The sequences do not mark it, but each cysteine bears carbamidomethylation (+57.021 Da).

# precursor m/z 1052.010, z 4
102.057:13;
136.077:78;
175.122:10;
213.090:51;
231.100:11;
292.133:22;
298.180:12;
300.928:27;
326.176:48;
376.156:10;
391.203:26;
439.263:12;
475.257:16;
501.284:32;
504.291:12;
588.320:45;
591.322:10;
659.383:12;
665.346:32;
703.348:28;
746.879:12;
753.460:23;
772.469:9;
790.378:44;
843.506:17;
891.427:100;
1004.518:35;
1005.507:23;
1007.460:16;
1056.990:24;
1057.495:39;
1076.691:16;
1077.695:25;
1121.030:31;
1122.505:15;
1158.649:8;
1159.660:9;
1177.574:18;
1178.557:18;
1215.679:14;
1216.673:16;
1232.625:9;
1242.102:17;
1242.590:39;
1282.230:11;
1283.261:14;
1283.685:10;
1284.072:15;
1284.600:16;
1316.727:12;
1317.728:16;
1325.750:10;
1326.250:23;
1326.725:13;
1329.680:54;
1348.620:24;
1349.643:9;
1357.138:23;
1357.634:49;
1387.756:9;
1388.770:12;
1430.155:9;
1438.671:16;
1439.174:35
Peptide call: DNPSISDHDYDVLYHELVQLETEYPDLITSDSPTQR
Chance of being right: 90%
Calculated monoisotopic mass: 4203.9397 Da
Matched intensity: 63%
Species: Carnobacterium maltaromaticum
Fragment ions:
E immonium	102.057
Y immonium	136.077
y1	175.122
int. PD	213.090
int. ET	231.100
int. PSI	298.180
int. PDL	326.176
int. YPD	376.156
int. PDLI	439.263
y4	501.284
y5	588.320
y12 2+	665.346
y6	703.348
y13 2+	746.879
y7	790.378
y8	891.427
y9	1004.518
b17 2+	1007.460
b18 2+	1056.990
b18 2+ 13C	1057.495
b19 2+	1121.030
b20 2+	1177.574
y11	1232.625
y12	1329.680
b23-NH3 2+	1348.620
b23 2+	1357.138
b23 2+ 13C	1357.634
b24-NH3 2+	1430.155
b24 2+	1438.671
b24 2+ 13C	1439.174
Likely also present: GAYVISPQAGEKPAGILIATGSEVALAIEAQK (3+), giving b3 292.133, b4 391.203, y4 475.257, b5 504.291, b6 591.322, y6 659.383, y7 772.469, y8 843.506, y11 1158.649, y12 1215.679, y13 1316.727, y14 1387.756

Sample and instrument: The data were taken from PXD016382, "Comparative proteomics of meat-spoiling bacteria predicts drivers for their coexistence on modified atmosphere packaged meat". Sample details: material: bacterial cells; medium: meat simulation medium; time: exponential growth phase. The digest was prepared with trypsin. Measured on Q Exactive HF-X (HCD).